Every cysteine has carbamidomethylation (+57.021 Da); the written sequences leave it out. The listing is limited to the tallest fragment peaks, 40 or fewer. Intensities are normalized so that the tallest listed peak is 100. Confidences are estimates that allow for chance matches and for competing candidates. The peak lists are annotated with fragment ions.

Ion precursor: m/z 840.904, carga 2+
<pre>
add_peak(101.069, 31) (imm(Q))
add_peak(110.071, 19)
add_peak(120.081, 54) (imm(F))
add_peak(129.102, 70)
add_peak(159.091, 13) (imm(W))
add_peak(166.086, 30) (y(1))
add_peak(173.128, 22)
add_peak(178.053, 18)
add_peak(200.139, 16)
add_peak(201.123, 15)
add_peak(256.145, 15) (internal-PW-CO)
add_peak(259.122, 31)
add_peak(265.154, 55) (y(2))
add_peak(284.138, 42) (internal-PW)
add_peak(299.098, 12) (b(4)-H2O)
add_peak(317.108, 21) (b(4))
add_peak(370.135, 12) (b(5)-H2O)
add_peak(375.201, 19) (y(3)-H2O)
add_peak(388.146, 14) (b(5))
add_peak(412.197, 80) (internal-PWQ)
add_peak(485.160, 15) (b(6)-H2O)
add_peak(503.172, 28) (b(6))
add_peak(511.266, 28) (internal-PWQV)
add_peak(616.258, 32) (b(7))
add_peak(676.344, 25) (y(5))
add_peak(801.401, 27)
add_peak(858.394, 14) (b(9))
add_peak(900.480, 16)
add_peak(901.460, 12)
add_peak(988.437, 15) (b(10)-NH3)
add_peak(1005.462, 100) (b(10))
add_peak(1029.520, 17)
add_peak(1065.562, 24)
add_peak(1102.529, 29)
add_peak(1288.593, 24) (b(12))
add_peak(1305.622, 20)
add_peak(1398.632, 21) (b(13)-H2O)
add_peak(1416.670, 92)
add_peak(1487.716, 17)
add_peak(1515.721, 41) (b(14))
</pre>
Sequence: GGSDADIKNFPWQVF
Reliability: 99%
Mods: none; Calculated monoisotopic mass: 1679.7944 Da; From protein: Complement C1s subcomponent (C1S, P09871); Location: 440-454; Species: Homo sapiens; Observed mass: 1679.793 Da; Order taken from the database: G1-D4, K8-N9, P11-W12

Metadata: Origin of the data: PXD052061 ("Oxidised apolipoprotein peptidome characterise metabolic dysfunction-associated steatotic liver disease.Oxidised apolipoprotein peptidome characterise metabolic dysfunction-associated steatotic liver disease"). The sample under study is from Homo sapiens. Experimental condition: material: serum. Sample preparation did not include digestion with a protease. These spectra were measured on Q Exactive.